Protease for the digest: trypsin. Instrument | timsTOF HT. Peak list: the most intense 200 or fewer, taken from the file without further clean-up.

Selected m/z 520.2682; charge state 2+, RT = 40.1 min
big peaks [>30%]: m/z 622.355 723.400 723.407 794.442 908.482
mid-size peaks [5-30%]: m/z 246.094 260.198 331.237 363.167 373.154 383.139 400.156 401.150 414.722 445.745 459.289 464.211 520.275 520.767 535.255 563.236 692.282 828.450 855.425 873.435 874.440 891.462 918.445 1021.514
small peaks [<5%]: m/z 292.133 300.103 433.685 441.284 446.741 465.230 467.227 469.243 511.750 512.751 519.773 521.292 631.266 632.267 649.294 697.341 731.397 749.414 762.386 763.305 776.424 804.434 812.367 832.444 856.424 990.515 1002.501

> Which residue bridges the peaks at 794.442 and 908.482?
It works out to 114.040, which fits asparagine (N) (residue mass 114.043).

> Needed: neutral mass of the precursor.
Result 1038.522 Da; calc: (m/z − 1.00728) × 2.

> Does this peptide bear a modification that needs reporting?
Negative.

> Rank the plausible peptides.
MNATYQALK
How sure: confident, 99%

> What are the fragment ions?
b2: 246.09
y2: 260.20
b3-NH3: 300.10
y3: 331.24
int YQA: 363.17
b4-NH3: 401.15
y4-H2O: 441.28
y8-H2O++: 445.75
y4: 459.29
int ATYQ: 464.21
precursor-NH3++: 511.75
b5-H2O: 563.24
y5: 622.36
b6-NH3: 692.28
y6: 723.41
b7-NH3: 763.31
y7-H2O: 776.42
y7: 794.44
y8-NH3: 891.46
y8: 908.48

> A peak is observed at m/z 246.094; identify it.
Ion b2 is the peak at m/z 246.094: the first 2 residues (MN), charge 1+.

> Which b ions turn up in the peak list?
b2.